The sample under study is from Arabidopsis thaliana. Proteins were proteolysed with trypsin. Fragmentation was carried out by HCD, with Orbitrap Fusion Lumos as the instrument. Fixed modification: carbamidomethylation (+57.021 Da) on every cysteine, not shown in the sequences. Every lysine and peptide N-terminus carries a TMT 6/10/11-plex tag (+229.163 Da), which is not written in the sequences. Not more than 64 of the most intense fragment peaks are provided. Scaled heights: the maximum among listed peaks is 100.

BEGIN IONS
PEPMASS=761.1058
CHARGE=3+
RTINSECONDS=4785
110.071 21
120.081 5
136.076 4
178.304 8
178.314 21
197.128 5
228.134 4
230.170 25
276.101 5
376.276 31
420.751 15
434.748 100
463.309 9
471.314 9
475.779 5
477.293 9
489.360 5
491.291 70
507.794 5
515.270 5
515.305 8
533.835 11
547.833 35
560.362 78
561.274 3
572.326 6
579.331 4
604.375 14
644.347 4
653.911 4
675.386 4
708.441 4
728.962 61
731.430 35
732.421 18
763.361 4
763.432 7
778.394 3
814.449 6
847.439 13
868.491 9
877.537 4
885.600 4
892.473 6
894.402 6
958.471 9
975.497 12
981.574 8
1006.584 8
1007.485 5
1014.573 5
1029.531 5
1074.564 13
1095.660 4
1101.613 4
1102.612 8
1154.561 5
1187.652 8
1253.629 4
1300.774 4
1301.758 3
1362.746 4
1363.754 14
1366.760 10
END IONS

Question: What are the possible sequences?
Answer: LQPYHLIIVQDGDPSK
Confidence: 99%

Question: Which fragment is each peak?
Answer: 110.07: H immonium, 136.08: Y immonium, 228.13: internal VQ, 230.17: intact tag, 376.28: y1, 434.75: b5++, 463.31: y2, 471.31: b2, 491.29: b6++, 547.83: b7++, 560.36: y3, 604.38: b8++, 653.91: b9++, 675.39: y4, 731.43: b4, 847.44: y6, 868.49: b5, 958.47: y7-NH3, 975.50: y7, 981.57: b6, 1074.56: y8, 1187.65: y9